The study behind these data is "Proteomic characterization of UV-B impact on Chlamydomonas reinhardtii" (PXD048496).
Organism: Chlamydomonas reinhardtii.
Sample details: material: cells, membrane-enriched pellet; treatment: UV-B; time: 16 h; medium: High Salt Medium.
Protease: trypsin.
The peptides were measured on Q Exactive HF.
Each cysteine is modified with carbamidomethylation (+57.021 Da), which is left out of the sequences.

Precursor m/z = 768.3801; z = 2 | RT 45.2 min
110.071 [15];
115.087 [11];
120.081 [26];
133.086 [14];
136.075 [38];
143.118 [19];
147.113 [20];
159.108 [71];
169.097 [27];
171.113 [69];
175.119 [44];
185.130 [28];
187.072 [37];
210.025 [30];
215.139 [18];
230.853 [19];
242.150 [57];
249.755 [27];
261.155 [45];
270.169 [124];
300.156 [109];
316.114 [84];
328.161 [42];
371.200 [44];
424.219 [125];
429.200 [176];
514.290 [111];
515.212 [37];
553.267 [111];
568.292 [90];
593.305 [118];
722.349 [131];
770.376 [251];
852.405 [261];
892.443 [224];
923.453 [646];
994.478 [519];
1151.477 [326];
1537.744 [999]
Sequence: IGEELAAGIEEYGGK
Confidence in the match: 99%
Alternatives: none close
Modifications: none; Calculated monoisotopic mass: 1534.7515 Da; Error: -3.8 ppm; Bond coverage: 10 of 14; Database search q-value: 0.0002; Protein's organism: Chlamydomonas reinhardtii; Measured neutral mass: 1534.746 Da; Stretches of unproven order: I1-G2, G8-E10
Fragment matches: 136.075: immonium Y | 143.118: a2 | 147.113: y1 | 171.113: b2 | 185.130: int(LA) | 187.072: int(GE) | 242.150: int(AGI) | 261.155: y3 | 300.156: b3 | 316.114: int(GEE) | 424.219: y4 | 429.200: b4 | 553.267: y5 | 852.405: y8 | 923.453: y9 | 994.478: y10